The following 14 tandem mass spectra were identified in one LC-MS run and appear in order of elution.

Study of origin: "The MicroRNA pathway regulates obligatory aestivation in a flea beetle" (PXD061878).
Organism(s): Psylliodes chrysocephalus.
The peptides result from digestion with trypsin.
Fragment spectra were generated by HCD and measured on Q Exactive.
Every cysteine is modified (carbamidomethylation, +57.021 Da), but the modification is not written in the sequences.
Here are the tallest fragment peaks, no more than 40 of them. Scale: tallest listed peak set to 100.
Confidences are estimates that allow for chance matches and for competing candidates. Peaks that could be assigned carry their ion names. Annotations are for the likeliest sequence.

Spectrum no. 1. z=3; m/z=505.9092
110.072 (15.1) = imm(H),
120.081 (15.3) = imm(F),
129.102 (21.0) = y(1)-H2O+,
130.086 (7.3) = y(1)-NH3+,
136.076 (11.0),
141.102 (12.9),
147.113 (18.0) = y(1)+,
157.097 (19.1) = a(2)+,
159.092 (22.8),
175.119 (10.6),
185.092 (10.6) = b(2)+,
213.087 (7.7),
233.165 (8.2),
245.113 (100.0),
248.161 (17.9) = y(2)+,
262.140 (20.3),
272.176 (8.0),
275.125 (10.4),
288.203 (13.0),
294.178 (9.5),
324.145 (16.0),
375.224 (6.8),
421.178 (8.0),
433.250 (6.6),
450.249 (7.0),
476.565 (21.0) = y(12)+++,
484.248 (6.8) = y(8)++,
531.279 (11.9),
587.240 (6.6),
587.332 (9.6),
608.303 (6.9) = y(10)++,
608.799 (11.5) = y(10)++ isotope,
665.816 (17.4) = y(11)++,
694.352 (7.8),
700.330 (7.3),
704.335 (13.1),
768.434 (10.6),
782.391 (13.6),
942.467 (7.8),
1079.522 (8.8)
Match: SPDFTHENPLETK selected as M+1 (confidence 0.99)
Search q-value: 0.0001; Neutral mass: 1514.706 Da (M+1 peak); Order not fixed by the main ion series: F4-T5, H6-E11

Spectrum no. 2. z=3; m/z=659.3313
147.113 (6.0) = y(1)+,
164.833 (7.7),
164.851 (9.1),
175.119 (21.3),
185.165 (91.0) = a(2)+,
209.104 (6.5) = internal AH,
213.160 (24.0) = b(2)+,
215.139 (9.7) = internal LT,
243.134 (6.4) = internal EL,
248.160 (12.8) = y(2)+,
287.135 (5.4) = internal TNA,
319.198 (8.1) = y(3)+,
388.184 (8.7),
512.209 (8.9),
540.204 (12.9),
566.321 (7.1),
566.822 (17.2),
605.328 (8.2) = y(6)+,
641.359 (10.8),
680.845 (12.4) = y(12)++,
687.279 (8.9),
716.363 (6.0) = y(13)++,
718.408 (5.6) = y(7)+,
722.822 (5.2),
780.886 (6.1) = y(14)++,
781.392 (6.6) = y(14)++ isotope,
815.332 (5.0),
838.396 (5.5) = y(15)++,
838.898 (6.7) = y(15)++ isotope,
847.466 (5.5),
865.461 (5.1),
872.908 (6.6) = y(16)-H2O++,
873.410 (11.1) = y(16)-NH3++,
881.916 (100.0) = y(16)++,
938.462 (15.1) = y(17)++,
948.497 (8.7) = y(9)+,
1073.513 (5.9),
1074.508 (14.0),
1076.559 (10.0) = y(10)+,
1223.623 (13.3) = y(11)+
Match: VISDEAHFQTELTNAATK selected as M+1 (confidence 0.99)
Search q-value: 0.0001; Neutral mass: 1974.972 Da (M+1 peak); Order not fixed by the main ion series: T10-E11, T13-A15

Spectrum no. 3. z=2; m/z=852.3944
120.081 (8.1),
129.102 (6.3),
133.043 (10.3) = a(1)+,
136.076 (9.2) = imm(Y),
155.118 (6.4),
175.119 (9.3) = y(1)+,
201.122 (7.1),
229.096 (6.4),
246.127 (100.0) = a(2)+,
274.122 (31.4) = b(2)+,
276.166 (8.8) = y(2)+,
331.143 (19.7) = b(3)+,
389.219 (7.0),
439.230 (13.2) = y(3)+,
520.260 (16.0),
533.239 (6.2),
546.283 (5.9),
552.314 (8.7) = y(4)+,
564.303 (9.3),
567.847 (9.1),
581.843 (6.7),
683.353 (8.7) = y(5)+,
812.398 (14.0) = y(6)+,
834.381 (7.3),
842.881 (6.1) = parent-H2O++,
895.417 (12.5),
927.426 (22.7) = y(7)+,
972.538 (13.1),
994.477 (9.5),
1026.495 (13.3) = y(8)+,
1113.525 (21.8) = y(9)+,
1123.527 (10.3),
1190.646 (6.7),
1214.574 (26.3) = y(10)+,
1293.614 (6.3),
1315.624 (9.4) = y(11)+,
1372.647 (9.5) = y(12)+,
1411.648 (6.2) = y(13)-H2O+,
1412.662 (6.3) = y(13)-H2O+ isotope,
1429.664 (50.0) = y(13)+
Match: CLGGTTSVDEMLYTR selected as M+1 (confidence 0.99)
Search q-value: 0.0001; Neutral mass: 1702.774 Da (M+1 peak); Order not fixed by the main ion series: C1-L2

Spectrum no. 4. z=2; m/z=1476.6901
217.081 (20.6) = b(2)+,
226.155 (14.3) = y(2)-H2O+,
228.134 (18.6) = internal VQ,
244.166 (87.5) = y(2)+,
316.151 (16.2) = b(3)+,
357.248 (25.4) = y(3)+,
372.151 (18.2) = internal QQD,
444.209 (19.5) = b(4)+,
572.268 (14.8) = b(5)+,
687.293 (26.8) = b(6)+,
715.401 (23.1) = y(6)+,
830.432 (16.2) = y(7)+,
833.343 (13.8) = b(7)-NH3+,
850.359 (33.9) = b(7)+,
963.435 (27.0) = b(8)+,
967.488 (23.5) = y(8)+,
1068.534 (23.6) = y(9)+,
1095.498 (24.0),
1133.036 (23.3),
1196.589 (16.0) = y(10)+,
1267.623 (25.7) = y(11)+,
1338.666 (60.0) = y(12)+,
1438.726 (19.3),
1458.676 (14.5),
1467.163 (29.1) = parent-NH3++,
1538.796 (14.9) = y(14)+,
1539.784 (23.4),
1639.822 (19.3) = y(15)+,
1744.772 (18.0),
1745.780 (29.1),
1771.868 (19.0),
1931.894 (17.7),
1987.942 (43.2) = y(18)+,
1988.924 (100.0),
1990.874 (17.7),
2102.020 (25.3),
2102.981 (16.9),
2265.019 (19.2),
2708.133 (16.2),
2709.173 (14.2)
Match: SEVQQDYIGCMTTVAAQTHDTQEIPK selected as M+2 (confidence 0.99)
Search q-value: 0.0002; Neutral mass: 2951.366 Da (M+2 peak); Order not fixed by the main ion series: S1-E2, G9-M11, T13-V14, T21-E23, P25-K26

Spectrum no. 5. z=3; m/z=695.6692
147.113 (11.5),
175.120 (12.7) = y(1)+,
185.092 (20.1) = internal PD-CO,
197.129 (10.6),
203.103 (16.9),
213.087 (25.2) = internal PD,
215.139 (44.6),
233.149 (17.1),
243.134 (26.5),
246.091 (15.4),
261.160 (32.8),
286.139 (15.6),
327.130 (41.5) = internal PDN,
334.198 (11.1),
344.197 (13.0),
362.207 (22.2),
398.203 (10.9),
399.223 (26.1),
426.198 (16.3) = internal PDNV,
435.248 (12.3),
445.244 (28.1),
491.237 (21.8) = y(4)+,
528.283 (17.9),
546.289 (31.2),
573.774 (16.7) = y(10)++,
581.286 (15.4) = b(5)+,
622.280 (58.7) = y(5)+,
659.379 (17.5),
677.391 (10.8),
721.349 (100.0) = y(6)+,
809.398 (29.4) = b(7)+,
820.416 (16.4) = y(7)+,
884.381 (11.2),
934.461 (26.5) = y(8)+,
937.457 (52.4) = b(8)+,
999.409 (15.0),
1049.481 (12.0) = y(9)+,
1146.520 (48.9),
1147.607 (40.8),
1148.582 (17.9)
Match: GLCHLDLQPDNVVMCGVR selected as M+2 (confidence 0.99)
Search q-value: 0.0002; Neutral mass: 2083.986 Da (M+2 peak); Order not fixed by the main ion series: G1-L5, D6-L7, C15-V17

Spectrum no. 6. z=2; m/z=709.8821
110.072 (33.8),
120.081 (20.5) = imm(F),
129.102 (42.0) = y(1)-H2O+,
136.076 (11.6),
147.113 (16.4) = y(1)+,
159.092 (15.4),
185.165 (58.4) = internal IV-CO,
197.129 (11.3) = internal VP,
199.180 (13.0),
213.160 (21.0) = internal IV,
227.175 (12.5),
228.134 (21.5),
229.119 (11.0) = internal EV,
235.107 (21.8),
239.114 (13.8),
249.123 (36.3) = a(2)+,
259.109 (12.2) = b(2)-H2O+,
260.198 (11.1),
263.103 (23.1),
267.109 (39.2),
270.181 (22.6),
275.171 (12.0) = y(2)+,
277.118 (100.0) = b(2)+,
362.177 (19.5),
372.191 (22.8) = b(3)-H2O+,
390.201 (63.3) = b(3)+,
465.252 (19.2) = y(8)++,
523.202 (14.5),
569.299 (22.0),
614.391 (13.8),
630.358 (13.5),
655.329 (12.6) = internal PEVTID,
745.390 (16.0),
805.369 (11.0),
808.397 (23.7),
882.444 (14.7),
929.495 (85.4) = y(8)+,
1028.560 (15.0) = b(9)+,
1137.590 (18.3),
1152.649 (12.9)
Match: EFIVPEVTIDQK selected as M+1 (confidence 0.99)
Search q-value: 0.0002; Neutral mass: 1417.750 Da (M+1 peak); Order not fixed by the main ion series: E1-F2, P5-I9

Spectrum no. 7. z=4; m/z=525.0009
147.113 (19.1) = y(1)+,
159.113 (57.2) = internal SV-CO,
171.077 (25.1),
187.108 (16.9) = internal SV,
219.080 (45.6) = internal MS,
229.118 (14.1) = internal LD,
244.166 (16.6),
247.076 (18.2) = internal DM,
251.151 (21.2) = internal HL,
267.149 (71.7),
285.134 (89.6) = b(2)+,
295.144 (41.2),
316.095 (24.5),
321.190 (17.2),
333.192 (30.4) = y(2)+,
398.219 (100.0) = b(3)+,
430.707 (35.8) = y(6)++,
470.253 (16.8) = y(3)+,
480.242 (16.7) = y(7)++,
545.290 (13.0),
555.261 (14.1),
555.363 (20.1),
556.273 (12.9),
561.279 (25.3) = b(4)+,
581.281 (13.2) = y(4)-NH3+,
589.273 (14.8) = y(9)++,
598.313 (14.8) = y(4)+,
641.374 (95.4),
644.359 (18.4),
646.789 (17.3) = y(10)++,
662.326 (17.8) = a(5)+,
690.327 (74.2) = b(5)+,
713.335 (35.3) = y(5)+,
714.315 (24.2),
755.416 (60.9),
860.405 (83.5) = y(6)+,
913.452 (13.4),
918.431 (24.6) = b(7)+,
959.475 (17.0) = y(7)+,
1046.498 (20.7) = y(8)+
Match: FHLYELDMSVFDQHWK selected as M+2 (confidence 0.99)
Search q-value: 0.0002; Neutral mass: 2095.974 Da (M+2 peak); Order not fixed by the main ion series: F1-H2

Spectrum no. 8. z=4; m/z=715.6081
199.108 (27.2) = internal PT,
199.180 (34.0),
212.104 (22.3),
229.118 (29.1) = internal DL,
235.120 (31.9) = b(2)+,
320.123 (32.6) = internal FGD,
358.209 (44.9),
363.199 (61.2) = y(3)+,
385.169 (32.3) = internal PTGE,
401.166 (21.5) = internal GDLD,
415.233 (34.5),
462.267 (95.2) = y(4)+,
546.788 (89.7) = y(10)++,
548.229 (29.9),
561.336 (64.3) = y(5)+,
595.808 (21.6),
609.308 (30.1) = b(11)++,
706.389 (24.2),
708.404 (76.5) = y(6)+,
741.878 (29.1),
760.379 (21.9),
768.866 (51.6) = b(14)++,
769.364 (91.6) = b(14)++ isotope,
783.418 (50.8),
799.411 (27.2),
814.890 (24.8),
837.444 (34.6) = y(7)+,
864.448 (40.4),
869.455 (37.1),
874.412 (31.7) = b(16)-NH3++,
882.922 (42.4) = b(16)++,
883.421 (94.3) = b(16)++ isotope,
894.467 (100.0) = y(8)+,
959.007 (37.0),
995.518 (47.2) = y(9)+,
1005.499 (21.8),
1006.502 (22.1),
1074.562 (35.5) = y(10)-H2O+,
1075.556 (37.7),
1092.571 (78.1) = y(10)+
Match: HPPKNWGDVSVFGDLDPTGEFVVSTR selected as M+3 (confidence 0.90)
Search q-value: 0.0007; Neutral mass: 2858.403 Da (M+3 peak); Order not fixed by the main ion series: H1-P2, P3-V11, F12-D14, L15-D16, S24-R26

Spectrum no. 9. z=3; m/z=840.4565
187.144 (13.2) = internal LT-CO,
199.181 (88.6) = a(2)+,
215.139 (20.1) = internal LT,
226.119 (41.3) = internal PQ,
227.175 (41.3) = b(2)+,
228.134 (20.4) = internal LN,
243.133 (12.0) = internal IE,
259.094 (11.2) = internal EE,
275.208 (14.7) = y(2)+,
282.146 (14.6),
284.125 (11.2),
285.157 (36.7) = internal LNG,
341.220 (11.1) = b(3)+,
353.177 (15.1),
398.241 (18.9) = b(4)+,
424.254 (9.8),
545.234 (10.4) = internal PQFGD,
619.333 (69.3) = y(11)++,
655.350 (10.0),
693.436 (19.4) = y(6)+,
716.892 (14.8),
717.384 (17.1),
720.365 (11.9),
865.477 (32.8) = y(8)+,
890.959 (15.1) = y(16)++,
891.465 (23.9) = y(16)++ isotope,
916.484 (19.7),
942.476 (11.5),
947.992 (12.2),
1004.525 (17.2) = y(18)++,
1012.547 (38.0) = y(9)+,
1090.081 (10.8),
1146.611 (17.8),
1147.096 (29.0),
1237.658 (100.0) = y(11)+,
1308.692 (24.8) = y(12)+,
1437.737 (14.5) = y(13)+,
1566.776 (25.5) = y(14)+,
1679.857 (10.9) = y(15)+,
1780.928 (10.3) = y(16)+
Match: LLNGLNLTIEEAPQFGDFSALKK selected as M+1 (confidence 0.98)
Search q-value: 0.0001; Neutral mass: 2518.348 Da (M+1 peak); Order not fixed by the main ion series: N6-L7, P13-Q14, G16-D17, F18-L21

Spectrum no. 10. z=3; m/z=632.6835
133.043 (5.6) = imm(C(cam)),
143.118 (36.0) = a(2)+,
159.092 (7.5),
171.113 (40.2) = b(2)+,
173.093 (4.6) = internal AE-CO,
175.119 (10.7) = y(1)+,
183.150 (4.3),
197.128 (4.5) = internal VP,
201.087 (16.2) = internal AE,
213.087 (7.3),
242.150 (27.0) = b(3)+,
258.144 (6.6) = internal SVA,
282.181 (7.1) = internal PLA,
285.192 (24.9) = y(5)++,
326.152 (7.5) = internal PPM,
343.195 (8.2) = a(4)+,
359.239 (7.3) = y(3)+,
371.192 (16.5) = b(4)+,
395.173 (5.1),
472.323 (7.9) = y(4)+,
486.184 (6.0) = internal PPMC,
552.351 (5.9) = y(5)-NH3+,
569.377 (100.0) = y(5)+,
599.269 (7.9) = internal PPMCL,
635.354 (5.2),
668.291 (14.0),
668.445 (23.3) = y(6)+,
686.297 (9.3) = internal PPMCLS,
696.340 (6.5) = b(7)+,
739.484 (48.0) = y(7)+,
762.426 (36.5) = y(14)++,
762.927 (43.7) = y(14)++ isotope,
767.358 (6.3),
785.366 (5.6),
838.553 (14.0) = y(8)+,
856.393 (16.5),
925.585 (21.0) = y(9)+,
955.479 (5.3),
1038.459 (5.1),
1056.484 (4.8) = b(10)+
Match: AVAEPPMCLSVAVPLAIR selected as M+2 (confidence 0.99)
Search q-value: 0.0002; Neutral mass: 1895.029 Da (M+2 peak); Order not fixed by the main ion series: A1-V2, P5-M7, C8-L9, A16-I17

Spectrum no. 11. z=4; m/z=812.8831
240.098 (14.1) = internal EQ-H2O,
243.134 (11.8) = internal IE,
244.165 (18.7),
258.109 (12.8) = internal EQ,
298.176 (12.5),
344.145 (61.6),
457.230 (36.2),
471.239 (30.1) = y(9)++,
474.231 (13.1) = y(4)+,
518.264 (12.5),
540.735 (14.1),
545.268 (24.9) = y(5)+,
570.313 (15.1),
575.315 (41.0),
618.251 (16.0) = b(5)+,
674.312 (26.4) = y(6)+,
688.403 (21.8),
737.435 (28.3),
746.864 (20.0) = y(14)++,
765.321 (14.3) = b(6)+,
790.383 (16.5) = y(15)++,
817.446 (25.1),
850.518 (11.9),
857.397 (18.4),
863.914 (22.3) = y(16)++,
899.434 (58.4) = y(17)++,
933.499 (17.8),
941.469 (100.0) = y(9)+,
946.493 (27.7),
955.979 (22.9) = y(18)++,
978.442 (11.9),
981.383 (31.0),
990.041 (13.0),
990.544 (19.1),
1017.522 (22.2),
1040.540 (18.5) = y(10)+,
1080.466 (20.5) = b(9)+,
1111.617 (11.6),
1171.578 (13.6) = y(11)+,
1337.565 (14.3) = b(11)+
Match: NPENYFSEVEQIAFSPSHMVPGIEASPDR selected as M+1 (confidence 0.98)
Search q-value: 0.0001; Neutral mass: 3247.503 Da (M+1 peak); Order not fixed by the main ion series: N1-Y5, S7-V9, E10-Q11, P16-H18, P21-I23, S26-R29

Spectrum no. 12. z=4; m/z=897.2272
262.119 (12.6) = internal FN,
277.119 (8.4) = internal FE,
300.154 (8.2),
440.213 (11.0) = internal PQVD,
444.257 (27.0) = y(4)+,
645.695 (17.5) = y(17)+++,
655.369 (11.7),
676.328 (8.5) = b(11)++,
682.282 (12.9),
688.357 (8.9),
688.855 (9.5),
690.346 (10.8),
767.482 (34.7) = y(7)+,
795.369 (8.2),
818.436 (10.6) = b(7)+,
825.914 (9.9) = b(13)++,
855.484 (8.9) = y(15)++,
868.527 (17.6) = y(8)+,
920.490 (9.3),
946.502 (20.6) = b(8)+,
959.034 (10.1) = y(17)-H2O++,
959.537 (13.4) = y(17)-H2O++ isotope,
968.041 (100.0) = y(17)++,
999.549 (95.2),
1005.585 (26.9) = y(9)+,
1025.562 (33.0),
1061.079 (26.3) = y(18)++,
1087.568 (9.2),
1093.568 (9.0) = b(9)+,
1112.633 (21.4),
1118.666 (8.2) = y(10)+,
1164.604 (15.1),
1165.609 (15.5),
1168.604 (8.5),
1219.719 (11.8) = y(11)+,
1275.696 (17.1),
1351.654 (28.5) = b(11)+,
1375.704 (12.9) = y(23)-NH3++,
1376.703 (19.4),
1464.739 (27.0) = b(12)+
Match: KFNVESLQFEEIWPQVDYLTIHTPLIPATR selected as M+1 (confidence 0.90)
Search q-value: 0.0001; Neutral mass: 3584.880 Da (M+1 peak); Order not fixed by the main ion series: K1-L7, P14-Q15, V16-L19, P24-I26, P27-R30

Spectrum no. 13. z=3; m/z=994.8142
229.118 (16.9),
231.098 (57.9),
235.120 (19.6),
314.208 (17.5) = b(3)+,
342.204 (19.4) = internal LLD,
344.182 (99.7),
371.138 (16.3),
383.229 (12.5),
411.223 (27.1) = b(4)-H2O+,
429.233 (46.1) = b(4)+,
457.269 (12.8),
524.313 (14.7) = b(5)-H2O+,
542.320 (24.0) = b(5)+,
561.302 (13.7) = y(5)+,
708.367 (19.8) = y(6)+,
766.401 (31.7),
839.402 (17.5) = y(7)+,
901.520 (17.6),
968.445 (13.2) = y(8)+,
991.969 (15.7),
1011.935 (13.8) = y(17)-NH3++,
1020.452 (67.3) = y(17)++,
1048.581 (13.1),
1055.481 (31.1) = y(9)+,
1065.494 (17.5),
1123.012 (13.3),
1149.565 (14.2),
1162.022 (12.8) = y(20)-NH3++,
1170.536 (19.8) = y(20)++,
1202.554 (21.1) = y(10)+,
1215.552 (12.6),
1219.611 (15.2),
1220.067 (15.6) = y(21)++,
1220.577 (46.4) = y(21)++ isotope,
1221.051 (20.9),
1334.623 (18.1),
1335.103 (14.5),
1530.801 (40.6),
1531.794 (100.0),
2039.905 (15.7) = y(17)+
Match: SLLDLVNSVPHMTNEQFSEMFNSNVK selected as M+2 (confidence 0.90)
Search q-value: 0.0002; Neutral mass: 2981.421 Da (M+2 peak); Order not fixed by the main ion series: S1-L3, N7-V9, P10-Q16, N22-K26

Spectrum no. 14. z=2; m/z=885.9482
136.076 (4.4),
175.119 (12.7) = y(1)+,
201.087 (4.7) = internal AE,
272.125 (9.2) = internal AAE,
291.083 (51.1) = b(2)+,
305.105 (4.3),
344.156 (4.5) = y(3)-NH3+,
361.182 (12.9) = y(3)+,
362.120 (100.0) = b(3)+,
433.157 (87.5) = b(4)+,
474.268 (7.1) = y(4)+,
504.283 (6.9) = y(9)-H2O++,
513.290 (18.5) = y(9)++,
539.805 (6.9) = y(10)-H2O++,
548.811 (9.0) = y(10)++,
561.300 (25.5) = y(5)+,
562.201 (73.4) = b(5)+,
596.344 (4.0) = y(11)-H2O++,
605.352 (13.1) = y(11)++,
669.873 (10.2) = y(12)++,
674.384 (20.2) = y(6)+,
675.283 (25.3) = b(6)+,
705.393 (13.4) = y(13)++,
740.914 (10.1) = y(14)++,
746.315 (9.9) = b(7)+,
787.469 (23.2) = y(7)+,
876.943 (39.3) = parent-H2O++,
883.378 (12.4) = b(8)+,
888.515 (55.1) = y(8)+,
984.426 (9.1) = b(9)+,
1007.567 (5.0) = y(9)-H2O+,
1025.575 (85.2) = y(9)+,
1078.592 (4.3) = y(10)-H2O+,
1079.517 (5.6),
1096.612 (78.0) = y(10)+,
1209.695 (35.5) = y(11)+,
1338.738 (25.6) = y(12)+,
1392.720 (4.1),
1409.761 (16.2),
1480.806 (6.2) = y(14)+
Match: [+27.9949]-MMAAELAHTLLSLGER (confidence 0.90)
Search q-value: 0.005; Neutral mass: 1769.882 Da; Order not fixed by the main ion series: M1-M2, G14-E15